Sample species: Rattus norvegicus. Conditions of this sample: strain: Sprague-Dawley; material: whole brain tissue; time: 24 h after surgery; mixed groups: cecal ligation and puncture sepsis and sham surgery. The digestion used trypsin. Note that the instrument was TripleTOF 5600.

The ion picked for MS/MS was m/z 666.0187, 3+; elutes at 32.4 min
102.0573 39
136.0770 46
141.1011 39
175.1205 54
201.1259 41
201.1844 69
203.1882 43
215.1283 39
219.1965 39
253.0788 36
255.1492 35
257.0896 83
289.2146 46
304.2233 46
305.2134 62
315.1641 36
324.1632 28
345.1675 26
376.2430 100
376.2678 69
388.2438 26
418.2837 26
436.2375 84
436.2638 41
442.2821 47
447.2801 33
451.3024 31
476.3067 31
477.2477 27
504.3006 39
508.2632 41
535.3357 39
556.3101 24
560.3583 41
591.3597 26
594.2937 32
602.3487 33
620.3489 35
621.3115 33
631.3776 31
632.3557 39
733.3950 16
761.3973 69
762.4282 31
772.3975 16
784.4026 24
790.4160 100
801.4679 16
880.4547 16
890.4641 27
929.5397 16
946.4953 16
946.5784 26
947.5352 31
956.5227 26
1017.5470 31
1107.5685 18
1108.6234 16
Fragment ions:
y1 +R: 175.12
y5: 556.31
y7 +FS: 790.42
y9 +GV: 946.50
y10 +A: 1017.55
b1 +[iTRAQ8plex]-A: 376.24
b2 +Q: 504.30
b3 +Q: 632.36
b4 +E: 761.40
b8: 1107.57
y7-H2O: 772.40
y8-H2O^2: 436.24
b5-H2O: 890.46
a2: 476.31
Suggested sequence: [iTRAQ8plex]-AQQEFAAGVFSNPAVR
Confidence: 0.99
Modifications: an iTRAQ 8-plex tag on the N-terminus | Formula: C82[13C]7H138N25[15N]O26 | Calculated mass: 1995.0481 Da | Share of listed intensity explained: 29% | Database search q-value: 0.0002 | Residues whose order the peaks leave open: F5-A6, F10-S11, N12-V15